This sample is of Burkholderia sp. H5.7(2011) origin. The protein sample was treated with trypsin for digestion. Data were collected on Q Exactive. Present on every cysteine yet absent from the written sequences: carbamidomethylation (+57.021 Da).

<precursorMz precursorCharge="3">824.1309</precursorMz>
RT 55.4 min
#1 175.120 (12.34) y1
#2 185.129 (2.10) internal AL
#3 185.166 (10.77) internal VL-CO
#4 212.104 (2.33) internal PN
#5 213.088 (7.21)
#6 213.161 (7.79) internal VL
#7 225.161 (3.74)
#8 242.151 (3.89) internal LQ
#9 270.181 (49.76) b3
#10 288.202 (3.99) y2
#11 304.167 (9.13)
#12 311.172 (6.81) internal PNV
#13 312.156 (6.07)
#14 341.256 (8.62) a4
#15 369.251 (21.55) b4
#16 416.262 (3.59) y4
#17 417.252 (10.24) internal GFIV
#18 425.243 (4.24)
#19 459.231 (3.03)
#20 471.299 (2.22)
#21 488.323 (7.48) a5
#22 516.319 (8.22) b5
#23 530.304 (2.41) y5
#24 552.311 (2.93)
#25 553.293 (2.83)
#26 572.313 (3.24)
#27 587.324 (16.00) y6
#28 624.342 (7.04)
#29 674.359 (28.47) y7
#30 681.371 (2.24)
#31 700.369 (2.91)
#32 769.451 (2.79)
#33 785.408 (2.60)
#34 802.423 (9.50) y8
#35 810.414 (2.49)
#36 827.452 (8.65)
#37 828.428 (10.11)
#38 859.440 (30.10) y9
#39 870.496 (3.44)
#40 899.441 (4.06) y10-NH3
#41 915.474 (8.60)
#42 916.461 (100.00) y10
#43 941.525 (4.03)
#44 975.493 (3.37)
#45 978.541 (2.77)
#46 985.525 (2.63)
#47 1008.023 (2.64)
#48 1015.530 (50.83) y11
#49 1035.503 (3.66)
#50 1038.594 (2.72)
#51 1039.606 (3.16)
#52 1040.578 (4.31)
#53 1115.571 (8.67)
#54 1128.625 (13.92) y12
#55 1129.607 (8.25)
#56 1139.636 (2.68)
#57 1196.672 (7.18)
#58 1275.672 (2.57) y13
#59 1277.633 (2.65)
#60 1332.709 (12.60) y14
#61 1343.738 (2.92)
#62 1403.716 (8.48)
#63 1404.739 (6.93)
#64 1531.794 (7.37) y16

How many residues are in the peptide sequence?
A total of 25 residues.

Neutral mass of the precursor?
2469.371 Da = 3 × (m/z − 1.00728).

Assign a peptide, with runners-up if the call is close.
1. GVLVFPNVLQAGFIVGGQSGNGALR (99%)

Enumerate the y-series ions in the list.
y1, y2, y4, y5, y6, y7, y8, y9, y10, y11, y12, y13, y14 and y16.

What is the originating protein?
Lipoprotein (VL15_29265, A0A0J5WJR9, Burkholderia cepacia), residues 70 to 94.